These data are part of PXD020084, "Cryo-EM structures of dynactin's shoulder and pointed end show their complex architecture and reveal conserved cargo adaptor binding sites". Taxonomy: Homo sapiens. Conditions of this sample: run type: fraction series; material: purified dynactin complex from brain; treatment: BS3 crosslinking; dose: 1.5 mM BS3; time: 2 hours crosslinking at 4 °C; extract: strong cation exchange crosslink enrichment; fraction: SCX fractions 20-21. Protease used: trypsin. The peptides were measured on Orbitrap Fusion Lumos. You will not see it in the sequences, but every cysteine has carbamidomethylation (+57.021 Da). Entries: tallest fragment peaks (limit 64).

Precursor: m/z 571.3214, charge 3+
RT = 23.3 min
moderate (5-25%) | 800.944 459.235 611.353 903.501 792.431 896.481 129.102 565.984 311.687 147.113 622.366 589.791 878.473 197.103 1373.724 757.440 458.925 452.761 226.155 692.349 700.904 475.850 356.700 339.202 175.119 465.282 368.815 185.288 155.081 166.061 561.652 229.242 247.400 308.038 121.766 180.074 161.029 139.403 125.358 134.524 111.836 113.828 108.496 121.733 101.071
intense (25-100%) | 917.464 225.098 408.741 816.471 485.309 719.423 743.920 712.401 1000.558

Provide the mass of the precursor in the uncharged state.
Mass (neutral) 1710.942 Da, computed as (m/z − 1.00728) × 3.

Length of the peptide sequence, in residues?
The peptide has 16 residues.

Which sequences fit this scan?
* KPGLSQTPSPPHPQLK | very strong, 99%

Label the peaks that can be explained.
imm. Q at 101.07 | y1-H2O+ at 129.10 | y1+ at 147.11 | int PG at 155.08 | b2+ at 226.16 | y5++ at 311.69 | int PQL at 339.20 | b7++ at 356.70 | y7++ at 408.74 | b5-H2O+ at 465.28 | y4+ at 485.31 | b6+ at 611.35 | y5+ at 622.37 | b7+ at 712.40 | y6+ at 719.42 | y15++ at 792.43 | y7+ at 816.47 | b9-H2O+ at 878.47 | b9+ at 896.48 | y8+ at 903.50 | y9+ at 1000.56

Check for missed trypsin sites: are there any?
Missed cleavages: none.

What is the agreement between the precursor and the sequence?
From the calculated m/z, 571.3212, an error of +0.4 ppm follows.

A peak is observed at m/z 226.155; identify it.
m/z 226.155 = b2+; the first 2 residues (KP), charge 1+.

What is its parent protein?
Cortactin-binding protein 2 (CTTNBP2, Q8WZ74), residues 549 to 564.